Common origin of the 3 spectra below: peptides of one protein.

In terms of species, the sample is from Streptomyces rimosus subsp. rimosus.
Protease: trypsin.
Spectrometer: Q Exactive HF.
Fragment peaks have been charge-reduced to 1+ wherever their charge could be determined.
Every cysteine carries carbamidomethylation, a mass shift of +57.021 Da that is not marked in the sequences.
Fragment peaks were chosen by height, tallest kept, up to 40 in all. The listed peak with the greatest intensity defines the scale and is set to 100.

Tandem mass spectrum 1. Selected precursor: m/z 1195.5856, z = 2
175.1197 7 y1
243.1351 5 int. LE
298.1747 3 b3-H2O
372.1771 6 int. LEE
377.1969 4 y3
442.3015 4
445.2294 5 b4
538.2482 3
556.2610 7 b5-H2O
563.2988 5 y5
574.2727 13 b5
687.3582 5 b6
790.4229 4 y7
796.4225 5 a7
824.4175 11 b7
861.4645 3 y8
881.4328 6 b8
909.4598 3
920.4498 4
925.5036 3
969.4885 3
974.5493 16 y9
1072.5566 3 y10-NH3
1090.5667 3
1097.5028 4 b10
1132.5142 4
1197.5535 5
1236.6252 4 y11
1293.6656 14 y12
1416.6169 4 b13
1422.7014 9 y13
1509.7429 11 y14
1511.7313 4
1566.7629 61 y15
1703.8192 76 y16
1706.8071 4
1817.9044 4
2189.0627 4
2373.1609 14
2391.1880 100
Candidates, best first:
* TTLEEIHGSEGFDLANLSVAMR (0.99)

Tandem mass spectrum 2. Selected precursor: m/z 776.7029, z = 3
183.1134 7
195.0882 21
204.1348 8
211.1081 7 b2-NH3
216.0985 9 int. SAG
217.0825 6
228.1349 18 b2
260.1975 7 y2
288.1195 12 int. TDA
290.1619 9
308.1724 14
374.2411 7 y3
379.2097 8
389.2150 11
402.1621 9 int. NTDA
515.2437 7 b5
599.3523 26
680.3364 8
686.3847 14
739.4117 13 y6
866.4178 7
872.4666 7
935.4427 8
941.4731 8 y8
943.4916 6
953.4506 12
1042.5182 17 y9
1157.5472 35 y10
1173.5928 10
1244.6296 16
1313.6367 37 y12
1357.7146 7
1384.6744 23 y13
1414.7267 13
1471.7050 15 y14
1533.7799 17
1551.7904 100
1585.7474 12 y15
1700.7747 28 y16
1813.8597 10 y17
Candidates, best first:
* INTDAIDNSAGVDTSDHEVNIK (0.99)

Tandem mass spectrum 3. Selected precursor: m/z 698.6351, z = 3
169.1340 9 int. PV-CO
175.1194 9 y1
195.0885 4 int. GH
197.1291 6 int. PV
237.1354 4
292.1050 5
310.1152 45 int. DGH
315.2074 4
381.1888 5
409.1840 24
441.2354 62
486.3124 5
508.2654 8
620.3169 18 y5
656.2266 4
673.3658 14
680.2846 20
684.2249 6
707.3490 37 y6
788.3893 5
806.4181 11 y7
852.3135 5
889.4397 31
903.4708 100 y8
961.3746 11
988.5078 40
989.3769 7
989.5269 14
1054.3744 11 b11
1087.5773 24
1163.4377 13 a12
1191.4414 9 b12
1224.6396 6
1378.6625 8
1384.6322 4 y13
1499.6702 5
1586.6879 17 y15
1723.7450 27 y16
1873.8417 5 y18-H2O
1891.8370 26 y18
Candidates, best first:
* SDPAHSDGDDGHPVSPSFNR (0.99)

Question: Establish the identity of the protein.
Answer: NAD-specific glutamate dehydrogenase (gdhB2, A0ABY3Z564).